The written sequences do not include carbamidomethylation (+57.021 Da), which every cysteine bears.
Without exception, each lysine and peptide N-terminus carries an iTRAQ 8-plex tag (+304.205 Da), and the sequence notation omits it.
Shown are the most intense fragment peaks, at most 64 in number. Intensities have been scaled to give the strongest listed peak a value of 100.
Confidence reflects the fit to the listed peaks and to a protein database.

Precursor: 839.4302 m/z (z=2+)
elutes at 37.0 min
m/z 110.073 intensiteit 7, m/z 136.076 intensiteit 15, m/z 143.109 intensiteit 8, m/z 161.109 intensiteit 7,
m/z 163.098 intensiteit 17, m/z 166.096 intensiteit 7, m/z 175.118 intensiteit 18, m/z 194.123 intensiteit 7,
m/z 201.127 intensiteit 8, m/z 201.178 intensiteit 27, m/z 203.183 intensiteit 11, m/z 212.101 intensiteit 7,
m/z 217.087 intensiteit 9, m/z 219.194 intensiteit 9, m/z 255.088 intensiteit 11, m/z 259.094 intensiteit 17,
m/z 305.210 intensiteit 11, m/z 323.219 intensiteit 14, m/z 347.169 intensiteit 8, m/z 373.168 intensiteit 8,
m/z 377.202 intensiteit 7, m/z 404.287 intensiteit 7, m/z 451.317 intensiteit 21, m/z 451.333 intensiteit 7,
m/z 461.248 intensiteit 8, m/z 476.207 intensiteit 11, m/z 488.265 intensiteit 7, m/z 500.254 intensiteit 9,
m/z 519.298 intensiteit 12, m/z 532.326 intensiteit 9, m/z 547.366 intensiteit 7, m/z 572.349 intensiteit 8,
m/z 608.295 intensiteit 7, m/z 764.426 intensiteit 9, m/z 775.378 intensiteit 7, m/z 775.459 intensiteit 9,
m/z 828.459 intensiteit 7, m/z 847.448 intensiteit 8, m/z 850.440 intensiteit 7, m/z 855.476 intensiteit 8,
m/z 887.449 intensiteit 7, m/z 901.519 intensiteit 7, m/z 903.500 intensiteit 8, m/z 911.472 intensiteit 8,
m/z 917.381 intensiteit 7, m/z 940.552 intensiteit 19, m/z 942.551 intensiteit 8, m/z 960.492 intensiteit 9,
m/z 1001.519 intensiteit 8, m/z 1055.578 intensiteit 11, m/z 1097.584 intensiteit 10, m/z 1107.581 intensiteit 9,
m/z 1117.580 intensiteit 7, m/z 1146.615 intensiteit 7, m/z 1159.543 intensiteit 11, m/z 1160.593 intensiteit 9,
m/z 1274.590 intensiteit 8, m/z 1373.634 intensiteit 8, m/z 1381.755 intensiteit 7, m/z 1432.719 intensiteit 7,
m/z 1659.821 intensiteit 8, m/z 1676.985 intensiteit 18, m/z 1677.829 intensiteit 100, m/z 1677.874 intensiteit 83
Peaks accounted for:
y1+ +R 175.118
y3+ +GD 347.169
y4+ +E 476.207
y11+ 1159.543
y12+ +D 1274.590
b1+ +V 404.287
b2+ +D 519.298
b6+ 903.500
tag ion 305.210
Leading candidate: VDEALAALDEGDR 90%
Precursor error: -3.9 ppm; Share of listed intensity explained: 12%; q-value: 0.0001; Measured neutral mass: 1676.846 Da

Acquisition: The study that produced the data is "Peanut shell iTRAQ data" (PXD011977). Organism: Arachis hypogaea. Sample conditions: run type: fraction series; material: shell; extract: high-pH reversed-phase peptide fraction; itraq channels: mixed treatment conditions. Proteolysis was carried out with trypsin. MS used: TripleTOF 5600.